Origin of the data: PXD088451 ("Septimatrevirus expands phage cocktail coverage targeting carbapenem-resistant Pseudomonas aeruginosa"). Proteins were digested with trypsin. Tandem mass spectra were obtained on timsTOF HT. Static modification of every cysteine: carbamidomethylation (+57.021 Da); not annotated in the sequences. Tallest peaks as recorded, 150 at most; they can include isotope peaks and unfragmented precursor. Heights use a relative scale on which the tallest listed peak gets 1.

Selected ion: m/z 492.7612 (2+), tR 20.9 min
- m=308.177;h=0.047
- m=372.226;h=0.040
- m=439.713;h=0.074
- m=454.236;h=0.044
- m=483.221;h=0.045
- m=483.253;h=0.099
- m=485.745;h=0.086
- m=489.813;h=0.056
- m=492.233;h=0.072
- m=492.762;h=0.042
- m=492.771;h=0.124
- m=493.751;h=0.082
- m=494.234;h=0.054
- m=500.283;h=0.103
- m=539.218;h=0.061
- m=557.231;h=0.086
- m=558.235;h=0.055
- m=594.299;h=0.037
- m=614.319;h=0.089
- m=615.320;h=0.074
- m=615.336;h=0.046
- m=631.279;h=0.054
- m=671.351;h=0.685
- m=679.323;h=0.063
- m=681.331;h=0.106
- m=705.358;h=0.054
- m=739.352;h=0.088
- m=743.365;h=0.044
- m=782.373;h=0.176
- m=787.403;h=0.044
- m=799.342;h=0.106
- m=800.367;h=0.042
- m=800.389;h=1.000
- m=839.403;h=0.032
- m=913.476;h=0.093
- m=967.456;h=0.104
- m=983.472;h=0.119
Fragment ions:
y3: 372.226
y4-NH3: 483.253
parent(2+): 492.762
y4: 500.283
y5: 614.319
y6: 671.351
y7-H2O: 782.373
y7: 800.389
y8: 913.476
Peptide matches:
  ALEGNQQPK | 99%
Modifications: none | Precursor mass error: +4.3 ppm | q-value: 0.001 | Order not shown by the fragments: Q7-K9